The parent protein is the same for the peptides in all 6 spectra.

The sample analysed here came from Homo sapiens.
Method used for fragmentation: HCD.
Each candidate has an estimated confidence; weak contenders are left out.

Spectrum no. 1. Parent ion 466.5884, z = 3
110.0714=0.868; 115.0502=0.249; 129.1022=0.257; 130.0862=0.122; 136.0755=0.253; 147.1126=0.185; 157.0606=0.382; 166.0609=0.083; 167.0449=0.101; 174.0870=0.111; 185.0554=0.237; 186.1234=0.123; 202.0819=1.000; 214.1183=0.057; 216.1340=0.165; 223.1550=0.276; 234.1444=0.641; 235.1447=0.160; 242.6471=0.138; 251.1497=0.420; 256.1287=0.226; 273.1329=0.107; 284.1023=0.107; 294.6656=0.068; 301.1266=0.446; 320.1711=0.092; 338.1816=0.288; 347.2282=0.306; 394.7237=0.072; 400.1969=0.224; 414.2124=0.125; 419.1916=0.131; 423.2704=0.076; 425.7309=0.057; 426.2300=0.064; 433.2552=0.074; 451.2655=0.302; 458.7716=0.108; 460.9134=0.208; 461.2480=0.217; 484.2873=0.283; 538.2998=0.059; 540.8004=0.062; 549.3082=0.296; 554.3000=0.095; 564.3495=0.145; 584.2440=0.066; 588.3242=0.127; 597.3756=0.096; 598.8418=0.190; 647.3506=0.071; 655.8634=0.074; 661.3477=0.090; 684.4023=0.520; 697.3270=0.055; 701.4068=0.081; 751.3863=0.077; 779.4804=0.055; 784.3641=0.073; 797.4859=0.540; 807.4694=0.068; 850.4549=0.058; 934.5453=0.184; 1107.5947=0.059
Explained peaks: y1 +K 147.1126, y2 +S 234.1444, y3 +I 347.2282, y4 +H 484.2873, y4^2+ 242.6471, y5 +I 597.3756, y6 +S 684.4023, y7 +L 797.4859, y8 +H 934.5453, y9^2+ +Y 549.3082, y10^2+ +V 598.8418, y11^2+ +N 655.8634, b2 +SN 202.0819, y1-H2O 129.1022, y1-NH3 130.0862, y2-H2O 216.1340, y7-H2O 779.4804, y8-H2O^2+ 458.7716, y9-NH3^2+ 540.8004, y11-NH3^2+ 647.3506, b2-NH3 185.0554, b5-NH3 584.2440, b6-NH3 697.3270, b7-NH3 784.3641, a2 174.0870, p-NH3^3+ 460.9134, internal NV-CO 186.1234, internal NV 214.1183, internal HL-CO 223.1550, internal HL 251.1497, internal YH-CO 273.1329, internal YH 301.1266, internal HLS-H2O 320.1711, internal HLS 338.1816, internal VYH 400.1969, internal YHL 414.2124, internal HLSI 451.2655, immonium H 110.0714, immonium Y 136.0755, p-NH3^3+ isotope 461.2480
Rank 1: SNVYHLSIHISK
Confidence: 99%

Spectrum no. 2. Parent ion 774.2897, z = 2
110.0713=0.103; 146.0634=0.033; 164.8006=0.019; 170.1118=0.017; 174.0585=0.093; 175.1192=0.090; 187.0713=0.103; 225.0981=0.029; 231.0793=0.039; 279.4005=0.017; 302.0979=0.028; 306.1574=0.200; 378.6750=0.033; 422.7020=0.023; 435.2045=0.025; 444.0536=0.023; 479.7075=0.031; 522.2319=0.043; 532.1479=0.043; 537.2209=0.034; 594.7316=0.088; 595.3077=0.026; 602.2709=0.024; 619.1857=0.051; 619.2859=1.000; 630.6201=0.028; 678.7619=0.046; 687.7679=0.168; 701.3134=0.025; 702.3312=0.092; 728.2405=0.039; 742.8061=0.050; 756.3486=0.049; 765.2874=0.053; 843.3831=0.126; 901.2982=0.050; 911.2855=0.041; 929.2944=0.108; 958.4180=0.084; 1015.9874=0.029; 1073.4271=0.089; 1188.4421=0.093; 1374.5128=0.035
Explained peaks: y1 +R 175.1192, y2 +M 306.1574, y3 +E 435.2045, y4 +S 522.2319, y5 +P 619.2859, y6 +H 756.3486, y6^2+ 378.6750, y7 +S 843.3831, y8 +D 958.4180, y8^2+ 479.7075, y9 +D 1073.4271, y9^2+ 537.2209, y10 +D 1188.4421, y10^2+ 594.7316, y12 +GE 1374.5128, y12^2+ 687.7679, b1 +[Acetyl]-M 174.0585, b2 +G 231.0793, b8 929.2944, y5-NH3 602.2709, y12-H2O^2+ 678.7619, b8-H2O 911.2855, a1 146.0634, a8 901.2982, p-H2O^2+ 765.2874, internal GE 187.0713, internal SH 225.0981, internal GED 302.0979, immonium H 110.0713
Rank 1: [Acetyl]-MGEDDDSHPSEMR
Confidence: 99%

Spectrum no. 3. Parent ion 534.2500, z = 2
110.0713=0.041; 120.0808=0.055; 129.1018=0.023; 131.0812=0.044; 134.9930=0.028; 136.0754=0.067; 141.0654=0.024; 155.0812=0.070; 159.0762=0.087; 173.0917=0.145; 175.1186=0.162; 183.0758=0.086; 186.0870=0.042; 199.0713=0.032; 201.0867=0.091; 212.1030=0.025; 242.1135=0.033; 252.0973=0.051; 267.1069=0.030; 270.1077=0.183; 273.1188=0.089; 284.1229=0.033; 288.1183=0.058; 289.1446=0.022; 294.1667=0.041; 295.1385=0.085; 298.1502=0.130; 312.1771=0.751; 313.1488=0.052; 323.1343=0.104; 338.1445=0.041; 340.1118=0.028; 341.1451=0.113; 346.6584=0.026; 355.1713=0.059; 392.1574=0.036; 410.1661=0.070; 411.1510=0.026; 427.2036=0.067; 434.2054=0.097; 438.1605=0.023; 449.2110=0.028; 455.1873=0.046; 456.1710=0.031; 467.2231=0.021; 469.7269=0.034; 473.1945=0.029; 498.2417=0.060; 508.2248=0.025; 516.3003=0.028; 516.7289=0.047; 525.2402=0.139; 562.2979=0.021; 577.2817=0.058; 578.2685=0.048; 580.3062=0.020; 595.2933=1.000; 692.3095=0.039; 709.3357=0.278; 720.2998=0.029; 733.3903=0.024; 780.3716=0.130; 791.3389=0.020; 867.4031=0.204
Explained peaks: y1 +R 175.1186, y2 +H 312.1771, y3 +D 427.2036, y4 +A 498.2417, y5 +P 595.2933, y5^2+ 298.1502, y6 +N 709.3357, y6^2+ 355.1713, y7 +A 780.3716, y8 +S 867.4031, y8^2+ 434.2054, y9^2+ +A 469.7269, b2 +EA 201.0867, b3 +S 288.1183, b5 +AN 473.1945, y2-H2O 294.1667, y5-H2O 577.2817, y5-NH3 578.2685, y5-H2O^2+ 289.1446, y6-NH3 692.3095, y6-NH3^2+ 346.6584, b2-H2O 183.0758, b3-H2O 270.1077, b4-H2O 341.1451, b5-H2O 455.1873, b5-NH3 456.1710, a2 173.0917, p-H2O^2+ 525.2402, internal AS-CO 131.0812, internal AS-H2O 141.0654, internal AS 159.0762, internal AN 186.0870, internal NP 212.1030, internal SAN 273.1188, internal PAD 284.1229, immonium H 110.0713
Rank 1: EASANPADHR
Confidence: 90%

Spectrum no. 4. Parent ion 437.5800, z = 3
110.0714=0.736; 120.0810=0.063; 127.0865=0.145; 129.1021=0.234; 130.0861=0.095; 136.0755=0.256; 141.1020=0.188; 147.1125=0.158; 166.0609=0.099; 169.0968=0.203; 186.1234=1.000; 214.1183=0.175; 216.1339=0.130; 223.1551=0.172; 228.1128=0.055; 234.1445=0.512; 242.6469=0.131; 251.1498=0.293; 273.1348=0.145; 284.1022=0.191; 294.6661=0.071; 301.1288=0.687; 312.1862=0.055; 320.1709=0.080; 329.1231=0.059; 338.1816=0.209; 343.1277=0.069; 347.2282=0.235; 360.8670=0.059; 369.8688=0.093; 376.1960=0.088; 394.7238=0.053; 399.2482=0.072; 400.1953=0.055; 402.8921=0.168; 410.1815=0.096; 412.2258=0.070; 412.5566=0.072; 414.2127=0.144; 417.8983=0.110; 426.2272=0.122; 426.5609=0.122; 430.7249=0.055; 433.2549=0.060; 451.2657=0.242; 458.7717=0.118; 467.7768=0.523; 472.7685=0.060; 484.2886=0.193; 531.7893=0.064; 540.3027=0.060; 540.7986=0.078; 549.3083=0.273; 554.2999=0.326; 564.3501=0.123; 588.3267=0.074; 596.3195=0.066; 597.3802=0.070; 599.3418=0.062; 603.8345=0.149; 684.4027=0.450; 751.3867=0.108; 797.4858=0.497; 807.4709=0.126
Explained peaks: y1 +K 147.1125, y2 +S 234.1445, y3 +I 347.2282, y4 +H 484.2886, y4^2+ 242.6469, y6 +SI 684.4027, y7 +L 797.4858, y7^2+ 399.2482, y8^2+ +H 467.7768, y8^3+ 312.1862, y9^2+ +Y 549.3083, b2 +NV 214.1183, y1-H2O 129.1021, y1-NH3 130.0861, y2-H2O 216.1339, y8-H2O^2+ 458.7717, y9-H2O^2+ 540.3027, y9-NH3^2+ 540.7986, a2 186.1234, internal HL-CO 223.1551, internal HL 251.1498, internal YH-CO 273.1348, internal YH 301.1288, internal HLS-H2O 320.1709, internal HLS 338.1816, internal VYH 400.1953, internal YHL 414.2127, internal HLSI 451.2657, immonium H 110.0714, immonium Y 136.0755
Rank 1: NVYHLSIHISK
Confidence: 99%

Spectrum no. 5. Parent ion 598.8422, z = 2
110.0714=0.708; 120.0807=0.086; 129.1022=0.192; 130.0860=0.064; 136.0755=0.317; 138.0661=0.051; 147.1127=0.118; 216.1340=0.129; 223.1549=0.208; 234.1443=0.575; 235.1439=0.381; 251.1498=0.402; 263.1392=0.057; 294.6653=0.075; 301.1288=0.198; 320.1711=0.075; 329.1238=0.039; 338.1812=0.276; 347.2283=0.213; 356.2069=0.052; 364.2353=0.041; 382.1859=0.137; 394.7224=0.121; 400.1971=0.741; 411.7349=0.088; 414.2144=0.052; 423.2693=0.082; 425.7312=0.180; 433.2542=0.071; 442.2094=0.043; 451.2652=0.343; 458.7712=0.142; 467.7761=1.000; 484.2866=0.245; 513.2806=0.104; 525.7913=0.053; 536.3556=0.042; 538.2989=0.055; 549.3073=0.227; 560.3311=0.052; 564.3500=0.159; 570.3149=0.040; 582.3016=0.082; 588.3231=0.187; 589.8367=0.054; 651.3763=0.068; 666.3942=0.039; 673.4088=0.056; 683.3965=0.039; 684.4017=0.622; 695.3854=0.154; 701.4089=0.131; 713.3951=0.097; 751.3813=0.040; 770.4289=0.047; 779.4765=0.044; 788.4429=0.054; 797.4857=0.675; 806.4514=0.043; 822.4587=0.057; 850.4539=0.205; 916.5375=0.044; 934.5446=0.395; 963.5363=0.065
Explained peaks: y1 +K 147.1127, y2 +S 234.1443, y3 +I 347.2283, y4 +H 484.2866, y6 +SI 684.4017, y7 +L 797.4857, y8 +H 934.5446, y8^2+ 467.7761, y9^2+ +Y 549.3073, b2 +VY 263.1392, b3 +H 400.1971, b4 +L 513.2806, b6 +SI 713.3951, b7 +H 850.4539, b7^2+ 425.7312, b8 +I 963.5363, b9^2+ +S 525.7913, y1-H2O 129.1022, y1-NH3 130.0860, y2-H2O 216.1340, y6-H2O 666.3942, y7-H2O 779.4765, y8-H2O 916.5375, y8-H2O^2+ 458.7712, b3-H2O 382.1859, b5-H2O 582.3016, b6-H2O 695.3854, a2 235.1439, a7 822.4587, p-H2O^2+ 589.8367, internal HL-CO 223.1549, internal HL 251.1498, internal YH 301.1288, internal HLS-H2O 320.1711, internal HLS 338.1812, internal IHI 364.2353, internal YHL 414.2144, internal HLSI 451.2652, immonium H 110.0714, immonium Y 136.0755
Rank 1: VYHLSIHISK
Confidence: 99%

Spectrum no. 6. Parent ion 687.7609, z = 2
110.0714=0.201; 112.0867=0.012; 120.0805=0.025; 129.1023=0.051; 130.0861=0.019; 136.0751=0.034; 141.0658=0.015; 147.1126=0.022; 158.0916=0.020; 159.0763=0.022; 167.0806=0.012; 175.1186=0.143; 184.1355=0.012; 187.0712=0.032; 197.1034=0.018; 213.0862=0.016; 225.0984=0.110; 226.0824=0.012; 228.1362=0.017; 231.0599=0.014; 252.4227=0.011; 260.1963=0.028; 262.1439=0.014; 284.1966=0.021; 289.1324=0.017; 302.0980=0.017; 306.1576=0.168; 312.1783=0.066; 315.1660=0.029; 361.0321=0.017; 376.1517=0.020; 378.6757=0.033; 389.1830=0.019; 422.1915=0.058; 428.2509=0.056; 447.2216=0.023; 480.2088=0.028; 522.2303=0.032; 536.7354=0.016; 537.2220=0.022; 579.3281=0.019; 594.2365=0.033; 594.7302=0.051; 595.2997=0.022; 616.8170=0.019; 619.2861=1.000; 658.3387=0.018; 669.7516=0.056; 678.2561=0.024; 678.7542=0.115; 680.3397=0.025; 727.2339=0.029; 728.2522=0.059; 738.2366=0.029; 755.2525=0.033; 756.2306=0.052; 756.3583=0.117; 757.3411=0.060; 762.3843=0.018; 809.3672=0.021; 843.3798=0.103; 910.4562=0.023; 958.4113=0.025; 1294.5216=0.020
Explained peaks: y1 +R 175.1186, y2 +M 306.1576, y4 +SE 522.2303, y5 +P 619.2861, y6 +H 756.3583, y6^2+ 378.6757, y7 +S 843.3798, y7^2+ 422.1915, y8 +D 958.4113, y9^2+ +D 537.2220, y10^2+ +D 594.7302, b2 +GE 187.0712, b3 +D 302.0980, b7 756.2306, y1-NH3 158.0916, y2-NH3 289.1324, b7-H2O 738.2366, a2 159.0763, a7 728.2522, p-H2O^2+ 678.7542, internal SH-CO 197.1034, internal SH 225.0984, internal DD 231.0599, immonium H 110.0714, immonium R-NH3 112.0867
Rank 1: GEDDDSHPSEMR
Confidence: 99%

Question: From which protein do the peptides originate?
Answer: PITH domain-containing protein 1 (PITHD1, Q9GZP4).

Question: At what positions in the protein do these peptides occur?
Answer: MGEDDDSHPSEMR (94-106), GEDDDSHPSEMR (95-106), SNVYHLSIHISK (147-158), NVYHLSIHISK (148-158), VYHLSIHISK (149-158), EASANPADHR (190-199).

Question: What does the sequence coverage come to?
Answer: The peptides include 35 of the 211 residues of the protein (17%).